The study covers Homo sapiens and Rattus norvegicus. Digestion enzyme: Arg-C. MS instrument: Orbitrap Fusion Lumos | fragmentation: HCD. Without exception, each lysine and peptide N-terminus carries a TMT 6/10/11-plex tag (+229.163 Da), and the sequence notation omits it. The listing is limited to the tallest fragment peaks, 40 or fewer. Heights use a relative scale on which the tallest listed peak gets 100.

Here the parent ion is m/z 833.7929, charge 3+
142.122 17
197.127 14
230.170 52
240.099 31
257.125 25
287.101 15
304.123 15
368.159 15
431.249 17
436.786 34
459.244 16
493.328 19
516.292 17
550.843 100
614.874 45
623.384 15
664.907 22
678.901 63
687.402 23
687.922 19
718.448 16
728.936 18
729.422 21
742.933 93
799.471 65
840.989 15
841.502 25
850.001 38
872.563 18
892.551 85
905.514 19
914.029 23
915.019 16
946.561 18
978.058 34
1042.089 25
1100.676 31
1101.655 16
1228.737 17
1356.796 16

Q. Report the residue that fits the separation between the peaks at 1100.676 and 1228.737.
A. For a gap of 128.061, the match is glutamine (Q), with residue mass 128.059.

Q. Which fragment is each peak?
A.
304.12,y3 +NGN
872.56,b4
436.79,b4^2
493.33,b5^2 +I
1100.68,b6 +D
550.84,b6^2
1228.74,b7 +Q
614.87,b7^2
1356.80,b8 +Q
678.90,b8^2
742.93,b9^2 +Q
799.47,b10^2 +L
850.00,b11^2 +T
914.03,b12^2 +Q
978.06,b13^2 +Q
1042.09,b14^2 +Q
287.10,y3-17
840.99,b11-18^2
905.51,b12-17^2
257.13,int. QQ
230.17,intact tag

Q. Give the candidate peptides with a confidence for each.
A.
  GKVEIDQQQLTQQQLNGN, probability 0.99

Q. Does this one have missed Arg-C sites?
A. None present.